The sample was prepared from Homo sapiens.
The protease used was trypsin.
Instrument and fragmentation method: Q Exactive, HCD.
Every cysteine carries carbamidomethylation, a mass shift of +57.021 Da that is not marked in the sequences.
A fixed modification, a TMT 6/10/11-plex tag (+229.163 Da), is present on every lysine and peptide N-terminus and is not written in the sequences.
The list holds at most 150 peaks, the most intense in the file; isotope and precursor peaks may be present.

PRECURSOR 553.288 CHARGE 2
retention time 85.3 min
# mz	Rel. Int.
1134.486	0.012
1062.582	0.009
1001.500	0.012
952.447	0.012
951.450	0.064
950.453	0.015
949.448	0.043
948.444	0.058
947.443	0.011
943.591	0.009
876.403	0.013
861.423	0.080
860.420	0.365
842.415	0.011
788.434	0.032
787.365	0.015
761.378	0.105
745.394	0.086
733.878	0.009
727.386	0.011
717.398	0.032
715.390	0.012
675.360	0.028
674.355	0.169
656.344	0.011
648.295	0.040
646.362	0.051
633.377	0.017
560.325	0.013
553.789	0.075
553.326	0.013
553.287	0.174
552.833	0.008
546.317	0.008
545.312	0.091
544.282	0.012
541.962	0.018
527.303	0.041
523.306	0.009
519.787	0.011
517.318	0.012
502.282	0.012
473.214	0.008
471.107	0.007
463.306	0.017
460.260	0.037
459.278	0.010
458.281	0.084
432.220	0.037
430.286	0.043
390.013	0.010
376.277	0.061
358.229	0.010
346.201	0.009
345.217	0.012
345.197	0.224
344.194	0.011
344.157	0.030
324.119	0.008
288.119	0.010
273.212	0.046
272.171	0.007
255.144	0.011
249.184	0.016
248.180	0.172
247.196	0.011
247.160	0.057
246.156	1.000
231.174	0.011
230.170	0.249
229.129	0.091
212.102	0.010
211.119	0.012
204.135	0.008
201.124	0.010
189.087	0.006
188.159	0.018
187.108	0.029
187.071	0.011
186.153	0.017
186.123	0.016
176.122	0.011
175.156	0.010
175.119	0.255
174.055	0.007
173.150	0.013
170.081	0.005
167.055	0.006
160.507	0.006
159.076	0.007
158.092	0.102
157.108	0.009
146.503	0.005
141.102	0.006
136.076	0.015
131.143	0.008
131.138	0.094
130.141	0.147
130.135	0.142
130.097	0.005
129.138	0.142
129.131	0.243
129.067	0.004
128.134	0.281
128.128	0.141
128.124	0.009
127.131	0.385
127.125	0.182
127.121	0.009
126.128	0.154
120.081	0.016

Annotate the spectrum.
175.119: y1
246.156: y2
432.220: y4
648.295: y6
761.378: y7
345.197: b1
458.281: b2
545.312: b3
674.355: b4
745.394: b5
860.420: b6
157.108: y1-H2O
158.092: y1-NH3
229.129: y2-NH3
344.157: y3-NH3
527.303: b3-H2O
656.344: b4-H2O
727.386: b5-H2O
842.415: b6-H2O
430.286: a2
517.318: a3
646.362: a4
717.398: a5
544.282: prec-H2O++
553.287: prec++
159.076: internal AD-CO
187.071: internal AD
201.124: internal LS
288.119: internal SEA
230.170: intact tag
126.128: tag reporter
127.121: tag reporter
127.125: tag reporter
127.131: tag reporter
128.124: tag reporter
128.128: tag reporter
128.134: tag reporter
129.131: tag reporter
129.138: tag reporter
130.135: tag reporter
130.141: tag reporter
131.138: tag reporter
131.143: tag reporter
176.122: y1 iso1
231.174: intact tag iso1
247.160: y2 iso1
346.201: b1 iso1
546.317: b3 iso1
553.789: prec++ iso1
675.360: b4 iso1
861.423: b6 iso1

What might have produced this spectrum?
DLSEADAR
Confidence in the match: 0.99
Competing matches: none

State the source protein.
Interferon regulatory factor 7 (IRF7, Q92985), residues 51 to 58.

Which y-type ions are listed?
y1, y2, y4, y6 and y7.

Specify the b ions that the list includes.
b1, b2, b3, b4, b5 and b6.

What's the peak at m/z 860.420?
Peak m/z 860.420 -> b6: the first 6 residues (DLSEAD), charge 1+.